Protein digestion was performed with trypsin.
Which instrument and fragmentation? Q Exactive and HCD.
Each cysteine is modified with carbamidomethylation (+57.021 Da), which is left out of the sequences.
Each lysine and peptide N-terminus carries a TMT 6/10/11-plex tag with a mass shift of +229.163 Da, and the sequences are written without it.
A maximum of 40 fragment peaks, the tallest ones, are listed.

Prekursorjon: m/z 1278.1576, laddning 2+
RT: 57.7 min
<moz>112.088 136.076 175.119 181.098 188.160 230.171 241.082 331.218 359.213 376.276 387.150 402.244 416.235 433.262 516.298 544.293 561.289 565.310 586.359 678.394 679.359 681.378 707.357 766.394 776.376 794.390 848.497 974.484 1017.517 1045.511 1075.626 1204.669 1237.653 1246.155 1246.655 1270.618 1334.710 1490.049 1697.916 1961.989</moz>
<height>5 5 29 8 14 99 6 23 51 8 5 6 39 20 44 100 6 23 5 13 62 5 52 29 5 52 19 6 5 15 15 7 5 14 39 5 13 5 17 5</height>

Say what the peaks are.
mz,ion
175.119,y1
402.244,y4
565.310,y5
678.394,y6
848.497,y8
1075.626,y10
1204.669,y11
359.213,b1
416.235,b2
544.293,b3
707.357,b4
794.390,b5
1697.916,y16-CH4SO
776.376,b5-H2O
974.484,b7-CH4SO
1045.511,b8-CH4SO
331.218,a1
516.298,a3
679.359,a4
766.394,a5
1246.155,prec-CH4SO²⁺
387.150,internal EEQ
112.088,immonium R-NH3
136.076,immonium Y
230.171,intact tag
1246.655,prec-CH4SO²⁺ isotope

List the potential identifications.
Q[Deamidated]GQYSPM[Oxidation]AIEEQVAVIYAGVR, 90% or Q[Deamidated]GQYSP[Oxidation]MAIEEQVAVIYAGVR, 5%
Positional isomers that this scan does not fully resolve.

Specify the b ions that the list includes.
b1, b2, b3, b4 and b5.

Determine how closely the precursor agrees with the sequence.
The m/z should be 1278.1543 in theory, so the error is +2.6 ppm.